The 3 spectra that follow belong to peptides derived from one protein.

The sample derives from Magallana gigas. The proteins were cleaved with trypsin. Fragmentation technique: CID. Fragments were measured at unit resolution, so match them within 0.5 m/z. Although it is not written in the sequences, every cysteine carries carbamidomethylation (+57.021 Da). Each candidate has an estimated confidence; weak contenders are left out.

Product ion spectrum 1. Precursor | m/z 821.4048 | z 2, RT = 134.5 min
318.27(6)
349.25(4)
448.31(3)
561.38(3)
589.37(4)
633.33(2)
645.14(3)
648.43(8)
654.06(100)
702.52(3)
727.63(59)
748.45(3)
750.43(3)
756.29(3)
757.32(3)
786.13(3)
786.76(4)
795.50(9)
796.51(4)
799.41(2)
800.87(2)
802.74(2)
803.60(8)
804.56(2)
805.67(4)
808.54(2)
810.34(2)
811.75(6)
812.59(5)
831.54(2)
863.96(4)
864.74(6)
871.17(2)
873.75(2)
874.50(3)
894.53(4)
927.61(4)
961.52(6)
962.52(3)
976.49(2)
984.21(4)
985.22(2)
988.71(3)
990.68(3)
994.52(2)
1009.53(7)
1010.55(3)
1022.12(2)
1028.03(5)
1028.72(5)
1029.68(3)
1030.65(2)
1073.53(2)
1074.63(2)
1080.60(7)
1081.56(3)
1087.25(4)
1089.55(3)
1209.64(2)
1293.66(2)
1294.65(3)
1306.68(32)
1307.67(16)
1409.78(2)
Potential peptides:
1) STFPEADVFSLVDSK, probability 99%
Explained peaks: 654.06 y12(2+), 727.63 y13(2+), 1306.68 y12, 1307.67 y12+i, 795.50 y7, 648.43 y6, 1009.53 y9, 1080.60 y10, 318.27 b3-H2O, 894.53 y8, 796.51 y7+i, 349.25 y3, 1010.55 y9+i, 448.31 y4, 561.38 y5, 1081.56 b10, 748.45 b7, 1293.66 b12, 994.52 b9, 633.33 b6, 976.49 b9-H2O, 1209.64 y11

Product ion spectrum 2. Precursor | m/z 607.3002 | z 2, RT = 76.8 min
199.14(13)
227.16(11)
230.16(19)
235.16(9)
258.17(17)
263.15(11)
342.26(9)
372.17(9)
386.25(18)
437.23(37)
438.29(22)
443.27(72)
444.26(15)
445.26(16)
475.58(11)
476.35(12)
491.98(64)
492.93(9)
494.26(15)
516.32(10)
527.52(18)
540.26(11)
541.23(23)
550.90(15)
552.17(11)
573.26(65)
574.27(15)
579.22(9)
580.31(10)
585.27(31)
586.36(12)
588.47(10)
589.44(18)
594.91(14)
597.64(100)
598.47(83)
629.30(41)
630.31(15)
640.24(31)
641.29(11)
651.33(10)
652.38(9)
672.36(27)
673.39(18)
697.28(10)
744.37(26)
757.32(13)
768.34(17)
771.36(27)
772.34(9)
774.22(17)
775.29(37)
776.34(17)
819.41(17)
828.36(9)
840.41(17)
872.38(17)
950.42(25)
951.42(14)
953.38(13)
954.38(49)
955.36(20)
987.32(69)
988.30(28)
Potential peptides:
1) LLDQDWGPNR, probability 99%
Explained peaks: 443.27 y4, 987.32 y8, 629.30 y5, 585.27 b5, 988.30 y8+i, 771.36 b6, 744.37 y6, 386.25 y3, 872.38 y7, 550.90 y9(2+), 630.31 y5+i, 444.26 y4+i, 494.26 y8(2+), 199.14 a2, 586.36 b5+i, 227.16 b2, 828.36 b7, 342.26 b3, 772.34 b6+i

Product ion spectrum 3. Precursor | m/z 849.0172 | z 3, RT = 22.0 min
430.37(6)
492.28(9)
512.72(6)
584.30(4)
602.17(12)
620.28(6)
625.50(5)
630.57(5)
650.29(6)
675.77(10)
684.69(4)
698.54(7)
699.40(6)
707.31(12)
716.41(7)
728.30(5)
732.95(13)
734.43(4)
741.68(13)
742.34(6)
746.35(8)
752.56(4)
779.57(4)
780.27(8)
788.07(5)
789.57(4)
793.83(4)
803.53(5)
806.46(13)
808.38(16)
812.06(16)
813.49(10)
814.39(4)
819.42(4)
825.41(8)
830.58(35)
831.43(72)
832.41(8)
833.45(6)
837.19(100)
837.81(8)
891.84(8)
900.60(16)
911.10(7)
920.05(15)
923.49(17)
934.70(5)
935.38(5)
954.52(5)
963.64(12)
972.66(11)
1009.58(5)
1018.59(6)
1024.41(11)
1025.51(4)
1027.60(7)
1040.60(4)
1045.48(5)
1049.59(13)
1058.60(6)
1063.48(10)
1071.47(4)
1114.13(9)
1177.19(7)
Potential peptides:
1) ATQEGDGSSTENTDQTDTSQSTER, probability 99%
Explained peaks: 923.49 y8, 900.60 y16(2+), 812.06 b16(2+), 808.38 y7, 920.05 b18(2+), 1049.59 y20-H2O(2+), 732.95 y13-H2O(2+), 741.68 y13(2+), 806.46 y14(2+), 963.64 b19(2+) or y18-H2O(2+), 602.17 b6, 707.31 y6, 1024.41 y9, 972.66 y18(2+), 675.77 y12-H2O(2+), 1063.48 b11, 1114.13 y21-H2O(2+), 492.28 y4, 746.35 b8, 620.28 y5, 1058.60 y20(2+), 1045.48 b11-H2O, 728.30 b8-H2O, 1025.51 y9+i, 584.30 b6-H2O

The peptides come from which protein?
Mitochondria-eating protein C-terminal domain-containing protein (A0A8W8KIX6).

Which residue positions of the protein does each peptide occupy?
ATQEGDGSSTENTDQTDTSQSTER (16-39), LLDQDWGPNR (512-521), STFPEADVFSLVDSK (543-557).

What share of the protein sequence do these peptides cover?
The peptides cover 49 of the 1138 residues, i.e. 4%.